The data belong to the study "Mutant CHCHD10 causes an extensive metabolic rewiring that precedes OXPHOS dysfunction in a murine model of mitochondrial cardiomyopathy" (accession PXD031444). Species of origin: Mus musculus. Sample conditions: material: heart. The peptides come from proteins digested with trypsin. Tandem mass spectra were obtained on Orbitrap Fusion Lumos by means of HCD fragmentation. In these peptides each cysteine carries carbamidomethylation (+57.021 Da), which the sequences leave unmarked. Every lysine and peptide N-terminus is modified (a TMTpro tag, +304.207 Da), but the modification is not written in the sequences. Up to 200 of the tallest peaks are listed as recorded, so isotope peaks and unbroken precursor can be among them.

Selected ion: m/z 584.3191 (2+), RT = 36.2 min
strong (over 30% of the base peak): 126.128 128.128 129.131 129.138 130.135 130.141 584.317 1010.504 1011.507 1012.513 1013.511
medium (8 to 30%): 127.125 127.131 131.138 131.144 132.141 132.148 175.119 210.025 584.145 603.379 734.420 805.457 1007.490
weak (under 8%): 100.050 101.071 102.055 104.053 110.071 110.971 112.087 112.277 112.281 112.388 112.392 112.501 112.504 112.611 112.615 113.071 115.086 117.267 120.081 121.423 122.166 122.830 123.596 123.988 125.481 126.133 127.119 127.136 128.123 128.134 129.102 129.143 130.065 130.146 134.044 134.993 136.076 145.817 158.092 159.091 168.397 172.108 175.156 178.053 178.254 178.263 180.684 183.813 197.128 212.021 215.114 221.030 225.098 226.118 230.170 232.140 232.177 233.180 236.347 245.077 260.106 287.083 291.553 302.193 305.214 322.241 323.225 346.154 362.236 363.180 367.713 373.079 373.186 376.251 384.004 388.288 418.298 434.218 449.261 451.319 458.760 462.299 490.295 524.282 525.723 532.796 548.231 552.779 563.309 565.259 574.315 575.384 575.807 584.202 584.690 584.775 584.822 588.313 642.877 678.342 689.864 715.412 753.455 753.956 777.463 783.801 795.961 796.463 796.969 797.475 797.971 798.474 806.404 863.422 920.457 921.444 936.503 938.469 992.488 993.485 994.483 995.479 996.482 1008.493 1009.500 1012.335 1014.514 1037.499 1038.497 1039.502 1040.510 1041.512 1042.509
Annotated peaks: 175.119 -> y1 +R | 232.140 -> y2 +G | 363.180 -> y3 +M | 434.218 -> y4 +A | 565.259 -> y5 +M | 678.342 -> y6 +I | 806.404 -> y7 +Q | 362.236 -> b1 +G | 490.295 -> b2 +Q | 603.379 -> b3 +I | 734.420 -> b4 +M | 805.457 -> b5 +A | 936.503 -> b6 +M | 158.092 -> y1-NH3 | 215.114 -> y2-NH3 | 346.154 -> y3-NH3 | 548.231 -> y5-NH3 | 462.299 -> a2 | 575.384 -> a3 | 777.463 -> a5 | 575.807 -> precursor-NH3++ | 584.317 -> precursor++ | 260.106 -> AMG internal | 101.071 -> imm Q | 104.053 -> imm M | 112.087 -> imm R-NH3 | 305.214 -> whole tag | 126.128 -> reporter ion | 126.133 -> reporter ion | 127.119 -> reporter ion | 127.125 -> reporter ion | 127.131 -> reporter ion | 127.136 -> reporter ion | 128.123 -> reporter ion | 128.128 -> reporter ion | 128.134 -> reporter ion | 129.131 -> reporter ion | 129.138 -> reporter ion | 129.143 -> reporter ion | 130.135 -> reporter ion | 130.141 -> reporter ion | 130.146 -> reporter ion | 131.138 -> reporter ion | 131.144 -> reporter ion | 132.141 -> reporter ion | 132.148 -> reporter ion | 584.822 -> precursor++ iso1
Top hit: GQIMAMGR
Posterior probability: 99%
Modifications: only the fixed ones
Chemical formula: C42[13C]7H87N13[15N]2O13S2
Error: +1.0 ppm
Share of listed intensity explained: 59%
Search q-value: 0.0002
Precursor neutral mass: 1166.624 Da